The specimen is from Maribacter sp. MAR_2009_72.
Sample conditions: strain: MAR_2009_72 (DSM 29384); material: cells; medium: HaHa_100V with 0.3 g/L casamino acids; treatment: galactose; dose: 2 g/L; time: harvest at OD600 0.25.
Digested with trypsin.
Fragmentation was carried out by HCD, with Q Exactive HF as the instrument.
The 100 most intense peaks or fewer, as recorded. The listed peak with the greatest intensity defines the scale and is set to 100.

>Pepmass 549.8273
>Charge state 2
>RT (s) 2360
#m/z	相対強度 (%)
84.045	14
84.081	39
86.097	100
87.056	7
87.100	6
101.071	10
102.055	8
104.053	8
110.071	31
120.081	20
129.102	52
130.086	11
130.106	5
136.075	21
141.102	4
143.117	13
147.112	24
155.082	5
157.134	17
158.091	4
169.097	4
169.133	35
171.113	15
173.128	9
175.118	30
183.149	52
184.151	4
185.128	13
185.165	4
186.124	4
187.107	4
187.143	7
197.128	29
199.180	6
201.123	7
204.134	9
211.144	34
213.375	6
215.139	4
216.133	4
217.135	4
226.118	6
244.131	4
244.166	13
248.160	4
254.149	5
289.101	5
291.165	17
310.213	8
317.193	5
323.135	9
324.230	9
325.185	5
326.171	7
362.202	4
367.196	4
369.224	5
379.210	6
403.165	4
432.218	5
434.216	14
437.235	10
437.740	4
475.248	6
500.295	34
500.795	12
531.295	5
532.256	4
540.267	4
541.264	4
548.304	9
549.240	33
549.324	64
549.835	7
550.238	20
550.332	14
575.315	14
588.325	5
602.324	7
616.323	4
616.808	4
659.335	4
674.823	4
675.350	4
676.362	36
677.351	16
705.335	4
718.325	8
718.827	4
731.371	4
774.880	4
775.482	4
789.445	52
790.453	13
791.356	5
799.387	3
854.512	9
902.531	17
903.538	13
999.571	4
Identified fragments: 147.112: y1 | 204.134: y2 | 291.165: y3 | 575.315: y6 | 676.362: y7 | 789.445: y8 | 902.531: y9 | 500.295: y10++ | 197.128: b2 | 310.213: b3 | 129.102: y1-H2O | 130.086: y1-NH3 | 186.124: y2-H2O | 187.107: y2-NH3 | 659.335: y7-NH3 | 169.133: a2 | 324.230: int PII | 84.081: imm(K-NH3) | 86.097: imm(L/I) | 87.056: imm(N) | 87.100: imm(L/I) iso1 | 130.106: y1-H2O iso1 | 500.795: y10++ iso1 | 790.453: y8 iso1 | 903.538: y9 iso1
Best match: VPIITGNISGK
Probability: 0.99
Modified residues: none; Formula: C49H87N13O15; Calculated monoisotopic mass: 1097.6445 Da; Mass error: -4.0 ppm; Explained intensity: 43%; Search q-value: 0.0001